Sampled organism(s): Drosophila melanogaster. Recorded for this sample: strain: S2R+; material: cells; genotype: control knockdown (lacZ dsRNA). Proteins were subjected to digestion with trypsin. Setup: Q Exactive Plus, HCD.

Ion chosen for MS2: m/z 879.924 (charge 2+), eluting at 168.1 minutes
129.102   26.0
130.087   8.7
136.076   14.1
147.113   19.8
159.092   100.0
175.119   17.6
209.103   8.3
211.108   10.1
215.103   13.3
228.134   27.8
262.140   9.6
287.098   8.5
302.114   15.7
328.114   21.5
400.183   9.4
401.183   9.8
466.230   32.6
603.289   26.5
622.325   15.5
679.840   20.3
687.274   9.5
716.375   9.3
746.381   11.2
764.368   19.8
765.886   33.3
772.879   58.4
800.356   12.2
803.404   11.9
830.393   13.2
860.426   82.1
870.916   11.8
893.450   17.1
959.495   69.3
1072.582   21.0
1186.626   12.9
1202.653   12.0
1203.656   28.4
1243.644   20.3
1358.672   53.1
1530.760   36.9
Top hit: VDWN[Deamidated]GNIVGSLHGFDK [99%]
Cleavages seen: 14 of 15; Species: Drosophila melanogaster; Residues the ladder does not order: G13-F14
Fragment assignments:
  129.10 y1-H2O
  130.09 y1-NH3
  147.11 y1
  159.09 immonium W
  215.10 b2
  228.13 internal NI
  262.14 y2
  287.10 internal N[Deamidated]GN
  302.11 internal DW
  400.18 internal N[Deamidated]GNI
  401.18 b3
  466.23 y4
  603.29 y5
  622.33 y12++
  679.84 y13++
  687.27 b6
  716.38 y6
  764.37 y14-NH3++
  772.88 y14++
  800.36 b7
  803.40 y7
  830.39 y15++
  860.43 y8
  870.92 precursor-H2O++
  959.50 y9
  1072.58 y10
  1186.63 y11
  1243.64 y12
  1358.67 y13